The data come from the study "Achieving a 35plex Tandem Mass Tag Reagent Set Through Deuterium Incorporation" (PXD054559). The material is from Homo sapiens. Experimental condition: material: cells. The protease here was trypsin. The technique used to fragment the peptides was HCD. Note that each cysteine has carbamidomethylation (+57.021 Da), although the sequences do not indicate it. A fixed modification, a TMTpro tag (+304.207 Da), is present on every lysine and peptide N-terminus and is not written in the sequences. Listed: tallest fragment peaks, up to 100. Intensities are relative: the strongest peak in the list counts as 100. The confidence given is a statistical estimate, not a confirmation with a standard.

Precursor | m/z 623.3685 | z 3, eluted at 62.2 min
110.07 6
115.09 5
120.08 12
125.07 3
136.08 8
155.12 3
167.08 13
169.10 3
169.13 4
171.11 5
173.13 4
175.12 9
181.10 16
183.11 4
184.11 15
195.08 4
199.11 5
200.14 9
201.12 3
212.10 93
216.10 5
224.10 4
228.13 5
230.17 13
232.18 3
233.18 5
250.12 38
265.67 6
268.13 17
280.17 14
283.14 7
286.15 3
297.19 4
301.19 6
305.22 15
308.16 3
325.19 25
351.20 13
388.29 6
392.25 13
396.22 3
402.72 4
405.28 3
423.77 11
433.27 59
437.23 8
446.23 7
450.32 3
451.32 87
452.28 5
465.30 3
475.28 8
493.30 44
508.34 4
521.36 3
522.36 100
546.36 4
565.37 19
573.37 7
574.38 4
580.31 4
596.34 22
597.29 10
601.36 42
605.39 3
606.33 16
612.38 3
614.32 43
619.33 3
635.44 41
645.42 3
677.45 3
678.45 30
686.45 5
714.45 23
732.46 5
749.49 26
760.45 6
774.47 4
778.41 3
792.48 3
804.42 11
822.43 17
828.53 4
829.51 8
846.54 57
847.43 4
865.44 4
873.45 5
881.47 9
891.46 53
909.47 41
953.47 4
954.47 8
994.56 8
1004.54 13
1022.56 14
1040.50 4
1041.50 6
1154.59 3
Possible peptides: {"STMPTSLPNLAK": "90%"}
Elemental formula: C70[13C]14H144N16[15N]4O24S
Calculated monoisotopic mass: 1867.0734 Da
Bonds covered: 9 of 11
Protein: Neurogenic locus notch homolog protein 2 (NOTCH2, Q04721)
Residues: 2110-2121
Taxon: Homo sapiens
Measured neutral mass: 1867.084 Da
Marked peaks:
171.11	PT-CO internal
173.13	SL-CO internal
181.10	PT-H2O internal
183.11	SL-H2O internal
184.11	PN-CO internal
199.11	PT internal
200.14	NL-CO internal
201.12	SL internal
212.10	PN internal
228.13	NL internal
305.22	whole tag
325.19	LPN internal
392.25	b1
396.22	PNLA internal
423.77	y5++
451.32	y1
465.30	a2
475.28	b2-H2O
493.30	b2
522.36	y2
596.34	a3
606.33	b3-H2O
635.44	y3
732.46	y4-NH3
749.49	y4
804.42	b5-H2O
822.43	b5
829.51	y5-NH3
846.54	y5
881.47	a6
891.46	b6-H2O
909.47	b6
994.56	a7
1004.54	b7-H2O
1022.56	b7